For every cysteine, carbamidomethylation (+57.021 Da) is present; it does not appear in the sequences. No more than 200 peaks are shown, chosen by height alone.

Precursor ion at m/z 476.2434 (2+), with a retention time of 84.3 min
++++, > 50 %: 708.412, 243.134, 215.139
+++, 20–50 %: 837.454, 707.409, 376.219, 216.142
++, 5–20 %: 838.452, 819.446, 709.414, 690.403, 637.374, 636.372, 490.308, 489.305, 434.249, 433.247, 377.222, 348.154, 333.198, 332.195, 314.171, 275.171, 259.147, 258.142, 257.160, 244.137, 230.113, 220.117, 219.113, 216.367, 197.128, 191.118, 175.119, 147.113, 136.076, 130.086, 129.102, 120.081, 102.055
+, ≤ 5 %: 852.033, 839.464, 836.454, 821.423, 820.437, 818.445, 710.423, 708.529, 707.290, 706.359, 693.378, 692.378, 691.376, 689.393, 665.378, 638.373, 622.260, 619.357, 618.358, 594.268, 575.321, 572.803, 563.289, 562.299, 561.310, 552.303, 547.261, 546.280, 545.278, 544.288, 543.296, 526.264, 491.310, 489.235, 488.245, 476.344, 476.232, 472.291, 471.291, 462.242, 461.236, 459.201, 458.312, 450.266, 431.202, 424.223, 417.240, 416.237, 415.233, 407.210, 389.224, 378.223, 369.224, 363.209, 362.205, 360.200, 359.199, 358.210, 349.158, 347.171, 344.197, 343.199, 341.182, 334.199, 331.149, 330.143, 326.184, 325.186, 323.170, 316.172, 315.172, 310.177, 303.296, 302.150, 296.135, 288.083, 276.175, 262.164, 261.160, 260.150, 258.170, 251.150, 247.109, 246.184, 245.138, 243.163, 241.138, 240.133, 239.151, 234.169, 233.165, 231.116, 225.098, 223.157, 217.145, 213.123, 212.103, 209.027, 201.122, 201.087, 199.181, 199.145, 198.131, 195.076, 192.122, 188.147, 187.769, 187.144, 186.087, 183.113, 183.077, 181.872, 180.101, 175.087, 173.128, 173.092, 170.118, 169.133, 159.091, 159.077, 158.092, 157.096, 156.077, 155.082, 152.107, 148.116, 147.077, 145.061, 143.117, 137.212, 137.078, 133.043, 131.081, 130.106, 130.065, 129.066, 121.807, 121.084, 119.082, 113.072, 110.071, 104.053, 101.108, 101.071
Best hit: TLFEEANK
Estimated probability: 99%
Molecular formula: C42H66N10O15; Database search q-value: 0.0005; Protein: Testis-expressed protein 9 (TEX9, Q8N6V9); Residues: 255-262; Protein's organism: Homo sapiens
Identified fragments: imm. K = 101.108; imm. E = 102.055; imm. F = 120.081; imm. F M+1 = 121.084; y1-H2O = 129.102; y1-NH3 = 130.086; y1-H2O M+1 = 130.106; y1 = 147.113; y1 M+1 = 148.116; a2 = 187.144; b2-H2O = 197.128; b2-H2O M+1 = 198.131; b2 = 215.139; b2 M+1 = 216.142; b2 M+2 = 217.145; y2 = 261.160; y2 M+1 = 262.164; y3 = 332.195; b3-H2O = 344.197; b3 = 362.205; y4 = 461.236
Further peaks fit a co-eluting peptide: SHAYYVCAWDR, charge 3, m/z 476.54; its peaks: y1 = 175.119; b2 = 225.098; b3 = 296.135; b4 = 459.201; y4 = 547.261; b5 = 622.260; y5 = 707.290

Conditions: The sample was taken from Homo sapiens. Tissue lysed in 5% SDS, S-Trap digestion with trypsin, nanoUPLC C18 (T3 HSS) 150 min gradient, Q Exactive HFX, data-dependent acquisition Top20. The sample: material: brain tissue; clinical group: idiopathic Parkinson's disease. Proteins were cut into peptides with trypsin. Fragmentation = HCD.